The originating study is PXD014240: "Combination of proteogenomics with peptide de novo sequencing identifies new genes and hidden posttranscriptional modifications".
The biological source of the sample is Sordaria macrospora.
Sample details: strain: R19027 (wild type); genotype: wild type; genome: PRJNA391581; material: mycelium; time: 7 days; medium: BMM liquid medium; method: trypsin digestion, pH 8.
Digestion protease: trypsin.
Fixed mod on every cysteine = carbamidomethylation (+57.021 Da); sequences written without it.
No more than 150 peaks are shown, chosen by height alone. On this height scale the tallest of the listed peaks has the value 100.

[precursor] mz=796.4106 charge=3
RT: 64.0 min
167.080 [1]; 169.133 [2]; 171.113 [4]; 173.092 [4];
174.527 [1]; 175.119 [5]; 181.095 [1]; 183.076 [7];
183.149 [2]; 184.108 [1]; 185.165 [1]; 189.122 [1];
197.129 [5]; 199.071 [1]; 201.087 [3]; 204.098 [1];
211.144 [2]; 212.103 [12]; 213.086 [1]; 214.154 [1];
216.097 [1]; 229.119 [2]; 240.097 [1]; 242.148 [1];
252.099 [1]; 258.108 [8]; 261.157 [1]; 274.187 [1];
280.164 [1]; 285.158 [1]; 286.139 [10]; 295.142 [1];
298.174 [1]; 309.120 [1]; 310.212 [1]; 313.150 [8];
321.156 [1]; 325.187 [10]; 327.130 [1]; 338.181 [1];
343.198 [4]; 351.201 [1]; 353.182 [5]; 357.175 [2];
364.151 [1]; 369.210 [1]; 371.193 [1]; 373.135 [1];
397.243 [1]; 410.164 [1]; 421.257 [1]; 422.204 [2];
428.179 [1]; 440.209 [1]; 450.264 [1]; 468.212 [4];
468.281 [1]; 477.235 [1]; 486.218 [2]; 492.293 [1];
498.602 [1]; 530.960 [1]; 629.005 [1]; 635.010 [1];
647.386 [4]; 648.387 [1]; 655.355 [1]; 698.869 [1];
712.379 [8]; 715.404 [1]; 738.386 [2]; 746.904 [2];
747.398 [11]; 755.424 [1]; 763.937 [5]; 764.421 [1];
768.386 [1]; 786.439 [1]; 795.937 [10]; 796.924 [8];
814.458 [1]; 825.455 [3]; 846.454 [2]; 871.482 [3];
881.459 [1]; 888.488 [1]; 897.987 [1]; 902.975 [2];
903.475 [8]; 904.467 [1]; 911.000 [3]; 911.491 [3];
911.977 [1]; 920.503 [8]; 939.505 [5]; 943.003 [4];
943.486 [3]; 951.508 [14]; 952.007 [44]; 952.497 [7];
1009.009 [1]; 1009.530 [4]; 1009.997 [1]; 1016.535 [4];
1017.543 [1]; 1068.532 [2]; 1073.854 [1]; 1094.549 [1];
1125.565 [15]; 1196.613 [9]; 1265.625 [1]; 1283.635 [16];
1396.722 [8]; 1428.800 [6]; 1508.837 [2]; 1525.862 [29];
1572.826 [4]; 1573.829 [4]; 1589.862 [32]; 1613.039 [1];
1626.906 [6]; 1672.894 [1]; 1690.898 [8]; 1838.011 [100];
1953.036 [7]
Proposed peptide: EAGLDPNTPPGLFQM(ox)RPLVYR (prob. 0.90)
Mass error: -0.2 ppm
Cleavages seen: 11 of 20
Stretches of unproven order: E1-A2, P10-R16, P17-V19
Peak annotations:
y1	175.119
y2	338.181
y5	647.386
y12^2	746.904
y13	1589.862
y14	1690.898
y15^2	902.975
y16^2	951.508
y17^2	1009.009
b2	201.087
b3	258.108
b4	371.193
b5	486.218
y2-17	321.156
y12-64	1428.800
y12-17^2	738.386
y13-64	1525.862
y13-17	1572.826
y14-64	1626.906
y14-18	1672.894
y16-64	1838.011
y17-64	1953.036
b2-18	183.076
b3-18	240.097
b4-18	353.182
b5-18	468.212
a2	173.092
a4	343.198
internal AGL	242.148
internal GLD	286.139
internal PNT-18	295.142
internal PLV	310.212
internal PNT	313.150
internal DPN	327.130
internal AGLD	357.175
internal DPNT	428.179
y5 isotope	648.387
y13-17 isotope	1573.829